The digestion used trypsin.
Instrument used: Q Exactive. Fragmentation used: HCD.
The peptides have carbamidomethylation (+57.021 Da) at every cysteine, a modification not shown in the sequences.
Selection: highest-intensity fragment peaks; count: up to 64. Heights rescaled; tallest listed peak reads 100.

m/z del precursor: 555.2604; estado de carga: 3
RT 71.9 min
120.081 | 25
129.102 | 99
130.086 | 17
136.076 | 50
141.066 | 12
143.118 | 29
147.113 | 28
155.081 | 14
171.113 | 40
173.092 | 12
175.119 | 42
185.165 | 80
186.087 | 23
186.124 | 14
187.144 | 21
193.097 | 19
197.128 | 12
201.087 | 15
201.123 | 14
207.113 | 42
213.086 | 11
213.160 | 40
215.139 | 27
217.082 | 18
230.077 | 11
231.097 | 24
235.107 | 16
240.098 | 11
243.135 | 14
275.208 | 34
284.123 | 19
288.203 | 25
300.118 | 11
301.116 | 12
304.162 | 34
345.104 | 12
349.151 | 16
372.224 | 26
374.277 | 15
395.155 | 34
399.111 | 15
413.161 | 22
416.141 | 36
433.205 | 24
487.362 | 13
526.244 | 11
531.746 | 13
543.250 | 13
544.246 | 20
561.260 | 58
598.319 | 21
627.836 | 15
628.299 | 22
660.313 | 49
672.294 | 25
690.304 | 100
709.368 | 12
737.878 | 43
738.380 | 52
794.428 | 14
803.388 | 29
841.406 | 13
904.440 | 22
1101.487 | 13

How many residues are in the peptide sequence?
A total of 14 residues.

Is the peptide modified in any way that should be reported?
No modifications to list.

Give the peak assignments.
{"a2+": 173.092, "y1+": 175.119, "b2+": 201.087, "b3-H2O+": 284.123, "y2+": 304.162, "b4-H2O+": 413.161, "y3+": 433.205, "b5-H2O+": 526.244, "y4-H2O+": 543.250, "y4+": 561.260, "y5-H2O+": 672.294, "y5+": 690.304, "y6+": 803.388, "y7+": 904.440}

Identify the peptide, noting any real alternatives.
EATEISETLEQEER (confidence 99%)